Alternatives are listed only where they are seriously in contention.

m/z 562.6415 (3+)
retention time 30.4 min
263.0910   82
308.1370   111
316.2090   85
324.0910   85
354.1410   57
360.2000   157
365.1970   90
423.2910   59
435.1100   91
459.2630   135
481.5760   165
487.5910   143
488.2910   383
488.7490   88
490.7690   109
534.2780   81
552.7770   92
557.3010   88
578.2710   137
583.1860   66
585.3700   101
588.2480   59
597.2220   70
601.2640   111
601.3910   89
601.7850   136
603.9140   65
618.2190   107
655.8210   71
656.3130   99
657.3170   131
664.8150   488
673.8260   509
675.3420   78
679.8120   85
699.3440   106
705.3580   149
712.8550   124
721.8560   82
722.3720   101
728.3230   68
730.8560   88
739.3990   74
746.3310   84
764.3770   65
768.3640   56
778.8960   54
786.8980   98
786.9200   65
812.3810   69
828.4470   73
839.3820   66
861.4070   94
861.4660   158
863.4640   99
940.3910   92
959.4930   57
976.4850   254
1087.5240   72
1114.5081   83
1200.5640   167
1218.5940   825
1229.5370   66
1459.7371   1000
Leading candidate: LLIQNQDEMIKQGR
Probability: 99%
Not ruled out: none
Modifications: none
Formula: C71H124N22O23S
Calculated monoisotopic mass: 1684.8930 Da
Precursor mass error: +5.7 ppm
Share of listed intensity explained: 49%
Source protein: ADP,ATP carrier protein (ABT, P27080)
Residues: 34-47
Protein's organism: Chlamydomonas reinhardtii
Observed mass: 1684.903 Da
Assigned peaks:
  360.2000 y3
  488.2910 y4
  488.7490 y8^2+
  552.7770 y9^2+
  664.8150 y11-18^2+
  673.8260 y11^2+
  721.8560 y12-17^2+
  786.9200 y13^2+
  861.4660 y7
  976.4850 y8
  1087.5240 y9-17
  1200.5640 y10-18
  1218.5940 y10
  1459.7371 y12

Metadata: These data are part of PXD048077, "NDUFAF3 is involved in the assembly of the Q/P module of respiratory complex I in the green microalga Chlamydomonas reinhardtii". The sample is from Chlamydomonas reinhardtii. The study asks how mitochondrial complex I, including the ferredoxin bridge and carbonic anhydrase domain, is assembled in Chlamydomonas reinhardtii, focusing on the assembly factor NDUFAF3. Mitochondria from a strain with C-terminally 3xFLAG-tagged NDUFAF3 were used for anti-FLAG immunoprecipitations, compared with wild-type mitochondria. Protein G immunoprecipitations with or without TYKY antibodies were also run, and interacting proteins were identified by mass spectrometry. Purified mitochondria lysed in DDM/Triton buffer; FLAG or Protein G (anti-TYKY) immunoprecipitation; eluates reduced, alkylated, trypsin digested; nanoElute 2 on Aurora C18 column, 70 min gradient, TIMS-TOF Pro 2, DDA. Conditions of this sample: material: purified mitochondria; extract: immunoprecipitation eluate. Proteins were proteolysed with trypsin. Data acquired on Q Exactive.